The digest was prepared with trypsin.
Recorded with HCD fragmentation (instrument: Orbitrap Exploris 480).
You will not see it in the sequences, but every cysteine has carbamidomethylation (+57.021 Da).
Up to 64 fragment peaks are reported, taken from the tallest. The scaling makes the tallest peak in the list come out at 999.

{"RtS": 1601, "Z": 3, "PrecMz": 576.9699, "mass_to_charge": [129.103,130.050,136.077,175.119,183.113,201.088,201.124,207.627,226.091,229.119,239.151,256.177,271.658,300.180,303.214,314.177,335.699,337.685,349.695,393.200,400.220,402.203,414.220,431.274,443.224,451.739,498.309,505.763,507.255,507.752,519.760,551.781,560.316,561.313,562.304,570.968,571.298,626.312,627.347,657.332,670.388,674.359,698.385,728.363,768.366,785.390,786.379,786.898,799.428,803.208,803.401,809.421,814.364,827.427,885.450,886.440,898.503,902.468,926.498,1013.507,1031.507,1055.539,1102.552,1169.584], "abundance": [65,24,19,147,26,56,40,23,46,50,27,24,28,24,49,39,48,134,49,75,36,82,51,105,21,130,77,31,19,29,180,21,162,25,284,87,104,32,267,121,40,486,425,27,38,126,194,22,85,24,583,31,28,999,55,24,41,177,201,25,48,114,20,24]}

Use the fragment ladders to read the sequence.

Precursor m/z 576.9699 at 3+ works out to 1727.888 Da neutral mass.

Start at 19.018 (water plus a proton) and follow the y series from the C-terminus:
y1 175.119: +156.101 = R
y2 303.214: +128.095 = K
y3 431.274: +128.060 = Q
y4 560.316: +129.042 = E
y5 674.359: +114.043 = N
y6 803.401: +129.042 = E
y7 902.468: +99.067 = V
y8 1031.507: +129.039 = E
y9 1102.552: +71.045 = A
Last y ion to MH+: 626.34 = an unresolved gap

Stepping through the b ions from the N-terminus, beginning from a proton (1.007):
b2 256.177: +255.170 = possibly R + V
b4 498.309: +242.132 = possibly E + L/I, or K + N
b5 627.347: +129.038 = E
b6 698.385: +71.038 = A
b7 827.427: +129.042 = E
b8 926.498: +99.071 = V
b9 1055.539: +129.041 = E
b10 1169.584: +114.045 = N

Reading, N- to C-terminus: [255.170 Da][242.132 Da]EAEVENEQKR (unresolved stretches are given as masses).

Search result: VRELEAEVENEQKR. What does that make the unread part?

255.170 = VR (calculated 255.170)
242.132 = EL (calculated 242.127)
The peptide's calculated mass is 1727.880 Da.

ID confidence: 0.98
Fragment ions:
m/z 175.12: y1
m/z 201.09: internal EA
m/z 201.12: internal EV-CO
m/z 207.63: y3-NH3++
m/z 229.12: internal EV
m/z 239.15: b2-NH3
m/z 256.18: b2
m/z 271.66: y4-H2O++
m/z 303.21: y2
m/z 314.18: b5++
m/z 337.69: y5++
m/z 349.70: b6++
m/z 393.20: y6-H2O++
m/z 402.20: y6++
m/z 414.22: b7++
m/z 431.27: y3
m/z 443.22: y7-NH3++
m/z 451.74: y7++
m/z 498.31: b4
m/z 507.26: y8-H2O++
m/z 507.75: y8-NH3++
m/z 519.76: b9-NH3++
m/z 551.78: y9++
m/z 560.32: y4
m/z 570.97: parent-H2O+++
m/z 571.30: parent-NH3+++
m/z 627.35: b5
m/z 657.33: y5-NH3
m/z 670.39: a6
m/z 674.36: y5
m/z 698.39: b6
m/z 728.36: y12-H2O++
m/z 785.39: y6-H2O
m/z 786.38: y6-NH3
m/z 799.43: a7
m/z 803.40: y6
m/z 809.42: b7-H2O
m/z 827.43: b7
m/z 885.45: y7-NH3
m/z 898.50: a8
m/z 902.47: y7
m/z 926.50: b8
m/z 1013.51: y8-H2O
m/z 1031.51: y8
m/z 1055.54: b9
m/z 1102.55: y9
m/z 1169.58: b10